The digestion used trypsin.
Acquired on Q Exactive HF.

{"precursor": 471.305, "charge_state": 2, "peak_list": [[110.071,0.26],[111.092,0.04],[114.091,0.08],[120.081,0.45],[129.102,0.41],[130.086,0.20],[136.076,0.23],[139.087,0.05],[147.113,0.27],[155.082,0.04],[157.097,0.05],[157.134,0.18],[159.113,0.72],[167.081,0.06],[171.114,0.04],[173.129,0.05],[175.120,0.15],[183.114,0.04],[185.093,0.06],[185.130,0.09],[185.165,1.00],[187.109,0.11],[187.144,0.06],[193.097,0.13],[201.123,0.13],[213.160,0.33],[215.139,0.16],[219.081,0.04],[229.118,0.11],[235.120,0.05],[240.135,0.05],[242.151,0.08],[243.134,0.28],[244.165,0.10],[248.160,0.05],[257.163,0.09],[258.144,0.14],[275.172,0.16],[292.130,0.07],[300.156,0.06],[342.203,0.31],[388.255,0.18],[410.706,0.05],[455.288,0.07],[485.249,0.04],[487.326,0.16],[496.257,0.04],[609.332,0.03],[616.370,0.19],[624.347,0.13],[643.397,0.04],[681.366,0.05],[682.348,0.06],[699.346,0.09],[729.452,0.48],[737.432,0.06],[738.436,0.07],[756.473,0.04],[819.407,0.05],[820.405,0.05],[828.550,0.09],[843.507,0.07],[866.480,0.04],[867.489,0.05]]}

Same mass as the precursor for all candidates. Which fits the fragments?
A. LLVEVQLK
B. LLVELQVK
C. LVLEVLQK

Option C: LVLEVLQK. Count the b and y ions that match: 6 for A, 5 for B and 9 for C.

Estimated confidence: secure, 99%
Ion assignments:
129.102  y1-H2O
130.086  y1-NH3
147.113  y1
185.165  a2
213.160  b2
244.165  y4^2
257.163  y2-H2O
258.144  y2-NH3
275.172  y2
342.203  int(VLE)
388.255  y3
455.288  b4
487.326  y4
616.370  y5
729.452  y6